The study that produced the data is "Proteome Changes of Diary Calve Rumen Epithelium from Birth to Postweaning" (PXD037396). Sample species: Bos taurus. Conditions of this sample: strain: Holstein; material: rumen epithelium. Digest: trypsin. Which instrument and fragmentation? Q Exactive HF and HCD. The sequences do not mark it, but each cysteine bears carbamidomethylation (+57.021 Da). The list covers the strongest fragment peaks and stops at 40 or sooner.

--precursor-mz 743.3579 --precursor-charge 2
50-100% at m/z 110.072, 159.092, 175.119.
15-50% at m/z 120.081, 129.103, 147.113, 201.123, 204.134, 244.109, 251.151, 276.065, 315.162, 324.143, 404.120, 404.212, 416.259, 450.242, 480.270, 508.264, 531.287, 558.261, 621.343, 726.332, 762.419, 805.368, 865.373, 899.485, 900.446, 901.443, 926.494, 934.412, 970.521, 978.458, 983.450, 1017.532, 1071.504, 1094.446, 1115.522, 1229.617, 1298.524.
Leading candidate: ALWHLSCDVAEGK
Probability: 0.99
Modifications: only the fixed ones
Chemical formula: C65H100N18O20S
Mass error: -4.7 ppm
Explained intensity: 53%
Cleavages seen: 7 of 12
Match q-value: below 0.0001
Species: Bos taurus
Precursor neutral mass: 1484.701 Da
Order taken from the database: A1-W3, S6-D8, A10-E11
Assignments:
  110.072 Imm-H
  129.103 y1-H2O
  147.113 y1
  159.092 Imm-W
  201.123 int LS
  204.134 y2
  251.151 int HL
  276.065 int CD
  315.162 y3-H2O
  324.143 int WH
  404.212 y4
  480.270 a4
  508.264 b4
  558.261 y10^2+
  621.343 b5
  865.373 y8
  978.458 y9
  983.450 b8
  1115.522 y10